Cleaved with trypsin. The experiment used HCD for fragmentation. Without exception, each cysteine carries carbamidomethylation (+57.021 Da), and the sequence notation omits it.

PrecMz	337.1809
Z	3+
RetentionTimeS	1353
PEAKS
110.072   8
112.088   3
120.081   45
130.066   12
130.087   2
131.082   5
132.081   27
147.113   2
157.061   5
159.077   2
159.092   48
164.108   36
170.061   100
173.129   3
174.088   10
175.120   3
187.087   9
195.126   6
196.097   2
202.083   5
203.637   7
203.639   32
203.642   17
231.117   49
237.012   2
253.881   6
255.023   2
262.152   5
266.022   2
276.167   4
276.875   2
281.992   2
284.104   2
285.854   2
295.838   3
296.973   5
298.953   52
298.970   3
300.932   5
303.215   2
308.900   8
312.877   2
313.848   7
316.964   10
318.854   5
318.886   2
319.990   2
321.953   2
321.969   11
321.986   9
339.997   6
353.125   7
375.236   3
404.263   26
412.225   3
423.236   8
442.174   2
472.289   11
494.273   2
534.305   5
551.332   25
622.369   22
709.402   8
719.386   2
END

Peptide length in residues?
8 residues long.

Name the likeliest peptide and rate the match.
WNSAFTRK 99%

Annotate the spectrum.
mz,ion
159.092,imm W
120.081,imm F
404.263,y3
551.332,y4
622.369,y5
709.402,y6
534.305,y4-NH3
276.167,y4(2+)
112.088,imm R-NH3
412.225,y7(2+)
284.104,b2-NH3
147.113,y1
130.087,y1-NH3
442.174,b4-NH3
303.215,y2

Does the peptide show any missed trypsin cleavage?
1 found, after R7.